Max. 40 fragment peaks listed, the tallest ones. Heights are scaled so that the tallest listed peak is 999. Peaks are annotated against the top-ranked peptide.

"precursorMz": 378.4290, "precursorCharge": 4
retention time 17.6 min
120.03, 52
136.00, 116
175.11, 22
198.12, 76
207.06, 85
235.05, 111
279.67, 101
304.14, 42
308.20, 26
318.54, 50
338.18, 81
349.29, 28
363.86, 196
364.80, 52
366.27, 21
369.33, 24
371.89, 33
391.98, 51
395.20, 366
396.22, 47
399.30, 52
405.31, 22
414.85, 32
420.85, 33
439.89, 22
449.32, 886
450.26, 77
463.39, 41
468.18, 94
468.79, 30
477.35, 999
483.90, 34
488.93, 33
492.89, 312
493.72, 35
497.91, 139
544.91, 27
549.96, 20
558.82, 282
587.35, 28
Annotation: {"y1+ +R": 175.11, "y2+ +Y": 338.18, "y3+ +G": 395.20, "y4++ +Y": 279.67, "b7++": 399.30, "b9++ +VG": 477.35, "b10++ +Y": 558.82, "b11++ +G": 587.35, "b9-H2O++": 468.18, "immonium Y": 136.00, "y3+ isotope": 396.22}
Possible identities:
  VHDKDSDVGYGYR (almost certain)
Modifications: none | Calculated mass: 1509.6848 Da | Mass error: +1.4 ppm | Bonds covered: 5 of 12 | Order taken from the database: V1-D7, V8-G9

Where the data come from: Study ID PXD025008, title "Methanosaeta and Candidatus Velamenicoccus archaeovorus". Conditions of this sample: run type: fraction series; organism: Methanosaeta and Candidatus Velamenicoccus archaeovorus (enrichment culture); material: cells; medium: methanogenic medium with limonene as carbon source; extract: 10 000 S pellet (10kS cells); fraction: gel slice 04. The peptides result from digestion with trypsin. Spectra from LTQ Orbitrap Velos, fragmentation method CID. The fragment scans are low resolution (about ±0.5 m/z).